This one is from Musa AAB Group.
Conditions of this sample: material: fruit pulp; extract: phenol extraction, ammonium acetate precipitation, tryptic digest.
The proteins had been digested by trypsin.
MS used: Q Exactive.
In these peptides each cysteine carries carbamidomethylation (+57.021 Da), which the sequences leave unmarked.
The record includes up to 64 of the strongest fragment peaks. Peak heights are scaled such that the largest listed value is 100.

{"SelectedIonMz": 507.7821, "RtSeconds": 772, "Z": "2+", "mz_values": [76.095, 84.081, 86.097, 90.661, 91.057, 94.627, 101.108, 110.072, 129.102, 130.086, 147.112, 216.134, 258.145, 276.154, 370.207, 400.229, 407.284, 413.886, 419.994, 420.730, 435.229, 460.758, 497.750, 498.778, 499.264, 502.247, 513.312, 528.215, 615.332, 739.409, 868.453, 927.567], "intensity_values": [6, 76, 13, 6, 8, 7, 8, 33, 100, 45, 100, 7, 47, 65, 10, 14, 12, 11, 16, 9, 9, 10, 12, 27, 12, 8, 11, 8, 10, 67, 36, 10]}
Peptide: KRDIPEEK
Est. probability: 0.98
Calculated mass: 1013.5506 Da | Explained intensity: 80% | Bonds covered: 4 of 7 | Precursor neutral mass: 1013.550 Da
Fragment assignments: 147.11 y1; 276.15 y2; 502.25 y4; 615.33 y5; 400.23 b3; 513.31 b4; 739.41 b6; 370.21 b6++; 868.45 b7; 129.10 y1-H2O; 130.09 y1-NH3; 258.15 y2-H2O; 101.11 a1; 498.78 prec-H2O++; 499.26 prec-NH3++; 84.08 immonium K-NH3; 86.10 immonium L/I